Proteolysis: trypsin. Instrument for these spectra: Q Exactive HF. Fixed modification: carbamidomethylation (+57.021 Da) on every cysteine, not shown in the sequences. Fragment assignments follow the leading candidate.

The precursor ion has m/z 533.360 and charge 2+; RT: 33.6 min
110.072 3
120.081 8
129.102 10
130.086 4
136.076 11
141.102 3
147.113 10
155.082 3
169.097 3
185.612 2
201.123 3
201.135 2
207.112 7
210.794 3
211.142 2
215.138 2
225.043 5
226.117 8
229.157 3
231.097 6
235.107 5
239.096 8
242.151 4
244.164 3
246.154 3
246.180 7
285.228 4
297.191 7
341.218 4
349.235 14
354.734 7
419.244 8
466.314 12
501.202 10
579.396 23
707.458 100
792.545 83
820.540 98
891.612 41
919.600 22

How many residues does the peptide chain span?
The peptide is 9 residues long.

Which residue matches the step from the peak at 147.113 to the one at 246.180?
With a residue mass of 99.068, valine (V) matches the gap of 99.067.

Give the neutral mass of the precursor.
1064.705 Da, where the mass equals 2 times (m/z − 1.00728).

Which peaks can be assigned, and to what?
129.102 (y1-H2O); 130.086 (y1-NH3); 147.113 (y1); 211.142 (PL internal); 229.157 (y2-NH3); 242.151 (LQ internal); 244.164 (y4++); 246.180 (y2); 341.218 (VLQ internal); 349.235 (b3-H2O); 466.314 (b4); 579.396 (b5); 707.458 (b6); 792.545 (a7); 820.540 (b7); 891.612 (a8); 919.600 (b8)

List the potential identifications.
  RPLVLQLVK: firm

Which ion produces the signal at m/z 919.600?
m/z 919.600 is labelled b8, which refers to the first 8 residues (RPLVLQLV), charge 1+.